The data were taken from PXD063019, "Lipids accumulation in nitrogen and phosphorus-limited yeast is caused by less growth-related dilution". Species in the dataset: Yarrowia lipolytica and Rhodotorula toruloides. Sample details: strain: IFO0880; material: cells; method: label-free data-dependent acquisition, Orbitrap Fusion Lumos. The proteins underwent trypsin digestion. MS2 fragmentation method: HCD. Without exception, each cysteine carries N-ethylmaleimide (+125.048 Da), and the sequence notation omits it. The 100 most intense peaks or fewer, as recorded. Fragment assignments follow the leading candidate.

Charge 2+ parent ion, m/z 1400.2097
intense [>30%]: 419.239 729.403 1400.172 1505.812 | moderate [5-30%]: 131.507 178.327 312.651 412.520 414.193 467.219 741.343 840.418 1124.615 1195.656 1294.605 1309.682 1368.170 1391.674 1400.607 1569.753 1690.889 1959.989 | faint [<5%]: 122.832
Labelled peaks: 419.239 y3+, 729.403 y6+, 1124.615 y10+, 1195.656 y11+, 1309.682 y12+, 1505.812 y14+, 1690.889 y16+, 1959.989 y19+, 414.193 b5+, 741.343 b9+, 840.418 b10+, 1294.605 b15+, 1391.674 b16+, 467.219 b6-H2O+
Best candidate: EAAAAAAQGVGPDGQPVNAGPQIPNVPFR
Posterior probability: 90%
Modified residues: none; Matched intensity: 70%; Backbone bonds with an ion: 11 of 28; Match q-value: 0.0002; Precursor neutral mass: 2798.405 Da